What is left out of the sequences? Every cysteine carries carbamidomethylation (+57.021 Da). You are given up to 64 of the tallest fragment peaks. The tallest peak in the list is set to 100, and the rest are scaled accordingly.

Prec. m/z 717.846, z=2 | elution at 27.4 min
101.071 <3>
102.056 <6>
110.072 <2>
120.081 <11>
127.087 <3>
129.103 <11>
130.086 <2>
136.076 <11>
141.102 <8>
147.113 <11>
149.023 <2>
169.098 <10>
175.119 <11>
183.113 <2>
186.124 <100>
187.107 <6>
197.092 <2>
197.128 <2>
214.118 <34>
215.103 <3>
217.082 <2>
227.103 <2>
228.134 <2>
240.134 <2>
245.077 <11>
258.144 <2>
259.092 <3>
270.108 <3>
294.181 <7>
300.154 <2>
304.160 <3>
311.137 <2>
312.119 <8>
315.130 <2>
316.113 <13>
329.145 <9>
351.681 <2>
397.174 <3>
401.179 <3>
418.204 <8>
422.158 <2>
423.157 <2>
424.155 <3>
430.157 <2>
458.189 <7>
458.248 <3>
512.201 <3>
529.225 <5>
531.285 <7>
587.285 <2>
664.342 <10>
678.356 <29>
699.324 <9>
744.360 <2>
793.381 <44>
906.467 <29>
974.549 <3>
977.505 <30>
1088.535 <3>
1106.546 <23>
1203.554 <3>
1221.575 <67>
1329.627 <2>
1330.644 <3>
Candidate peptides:
* NVDEAIN[+0.9840]FINER | 99%
PTMs: deamidation on N7; Calculated mass: 1433.6787 Da; Cleavages seen: 10 of 11; From protein: Aldehyde dehydrogenase family 3 member A2 (ALDH3A2, P51648); Residues: 344-355; Organism: Homo sapiens; Order not shown by the fragments: N1-V2
Assigned peaks:
ion	m/z
y1	175.119
y2	304.160
y3	418.204
y4	531.285
y5	678.356
y6	793.381
y7	906.467
y8	977.505
y9	1106.546
y10	1221.575
b2	214.118
b3	329.145
b4	458.189
b5	529.225
y3-NH3	401.179
y9-H2O	1088.535
y10-H2O	1203.554
b2-NH3	197.092
b3-H2O	311.137
b3-NH3	312.119
b5-NH3	512.201
a2	186.124
internal VD-CO	187.107
internal VD	215.103
internal DE-CO	217.082
internal IN	228.134
internal DE	245.077
internal AIN[+0.9840]	300.154
internal DEA	316.113
E immonium	102.056
F immonium	120.081

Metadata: Organism(s): Homo sapiens. The sample: run type: fraction series; strain: MHCC97H; material: cells; health: hepatocellular carcinoma; method: Q Exactive, data-dependent LC-MS/MS; fraction: fraction 23. Fragmentation technique: HCD.